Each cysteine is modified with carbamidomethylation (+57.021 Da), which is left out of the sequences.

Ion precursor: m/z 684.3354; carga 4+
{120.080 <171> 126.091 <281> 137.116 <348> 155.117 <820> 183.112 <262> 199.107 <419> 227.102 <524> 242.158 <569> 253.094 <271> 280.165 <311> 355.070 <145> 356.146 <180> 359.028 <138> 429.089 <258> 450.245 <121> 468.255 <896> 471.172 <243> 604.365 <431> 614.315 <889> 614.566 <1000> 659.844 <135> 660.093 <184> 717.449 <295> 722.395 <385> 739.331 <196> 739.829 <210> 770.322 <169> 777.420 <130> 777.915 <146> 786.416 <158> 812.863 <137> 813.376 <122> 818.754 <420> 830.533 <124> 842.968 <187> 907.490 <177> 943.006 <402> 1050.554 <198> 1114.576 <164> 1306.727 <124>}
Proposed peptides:
1. S(+79.97)LPEEDVAEIQHAEEFLIK(+8.01)PESK(+8.01) (prob. 99%)
Species: Homo sapiens | Neutral mass: 2733.312 Da
Fragment ions: {"immonium F": 120.080, "y(1)-H2O": 137.116, "b(2)-H3PO4": 183.112, "internal PE-CO": 199.107, "internal PE": 227.102, "y(2)": 242.158, "a(2)": 253.094, "b(3)-H3PO4": 280.165, "internal PEE": 356.146, "y(4)-H2O": 450.245, "y(4)": 468.255, "internal PEED": 471.172, "y(5)": 604.365, "y(21)^4": 614.315, "y(21)^4 M+1": 614.566, "prec-H3PO4^4": 659.844, "prec-H3PO4^4 M+1": 660.093, "y(6)": 717.449, "y(12)^2": 722.395, "y(13)-H2O^2": 777.420, "y(13)-NH3^2": 777.915, "y(21)^3": 818.754, "y(7)": 830.533, "y(14)^2": 842.968, "y(15)^2": 907.490, "y(16)^2": 943.006, "y(19)^2": 1114.576, "y(11)": 1306.727}

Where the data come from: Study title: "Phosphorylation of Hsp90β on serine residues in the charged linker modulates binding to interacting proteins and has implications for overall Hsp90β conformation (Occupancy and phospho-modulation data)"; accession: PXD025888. The sample comes from Homo sapiens. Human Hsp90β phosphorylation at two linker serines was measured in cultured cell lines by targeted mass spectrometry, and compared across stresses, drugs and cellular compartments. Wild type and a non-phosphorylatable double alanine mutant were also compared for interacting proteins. Hsp90β immunopurified, SDS-PAGE, trypsin/LysC digestion, SILAC heavy reference mixed 1:1; or miST digestion with TiO2 phosphopeptide enrichment. Orbitrap Fusion, nanoLC C18, PRM or DDA. Recorded on Orbitrap Fusion.